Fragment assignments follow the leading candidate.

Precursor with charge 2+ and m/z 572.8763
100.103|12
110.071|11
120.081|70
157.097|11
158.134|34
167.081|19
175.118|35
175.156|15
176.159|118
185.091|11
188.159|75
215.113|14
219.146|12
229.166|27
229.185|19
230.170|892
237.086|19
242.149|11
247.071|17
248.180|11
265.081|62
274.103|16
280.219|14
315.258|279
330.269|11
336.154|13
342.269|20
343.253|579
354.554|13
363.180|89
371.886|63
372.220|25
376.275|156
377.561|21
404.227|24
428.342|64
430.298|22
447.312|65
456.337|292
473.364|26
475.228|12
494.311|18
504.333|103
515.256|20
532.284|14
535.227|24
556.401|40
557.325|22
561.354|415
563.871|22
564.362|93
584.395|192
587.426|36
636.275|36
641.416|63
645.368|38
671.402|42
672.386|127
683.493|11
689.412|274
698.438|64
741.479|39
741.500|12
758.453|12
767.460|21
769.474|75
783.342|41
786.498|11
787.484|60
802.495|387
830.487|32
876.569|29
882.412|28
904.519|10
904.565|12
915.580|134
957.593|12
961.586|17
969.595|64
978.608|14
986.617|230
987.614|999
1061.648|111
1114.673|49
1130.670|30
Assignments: 376.275 -> y1 +K(tmt); 447.312 -> y2 +A; 504.333 -> y3 +G; 561.354 -> y4 +G; 689.412 -> y5 +Q; 802.495 -> y6 +L; 343.253 -> b1 +(tmt)-L; 456.337 -> b2 +L; 584.395 -> b3 +Q; 641.416 -> b4 +G; 698.438 -> b5 +G; 769.474 -> b6 +A; 672.386 -> y5-NH3; 315.258 -> a1; 428.342 -> a2; 556.401 -> a3; 741.479 -> a6; 563.871 -> precursor-H2O(2+); 564.362 -> precursor-NH3(2+); 242.149 -> int LQ; 230.170 -> whole tag
Ranking:
#1 (tmt)-LLQGGAK(tmt) [very strong]
Mods: a TMT 6/10/11-plex tag on the N-terminus and a TMT 6/10/11-plex tag on K7
Calculated monoisotopic mass: 1143.7381 Da
Explained intensity: 57%
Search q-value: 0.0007
Protein's organism: Nematostella vectensis
Measured neutral mass: 1143.738 Da

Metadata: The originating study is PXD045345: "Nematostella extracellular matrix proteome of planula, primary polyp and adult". The sample derives from Nematostella vectensis. Sample details: material: decellularized mesoglea (extracellular matrix). Proteolysis was carried out with trypsin. Spectrometer: Q Exactive.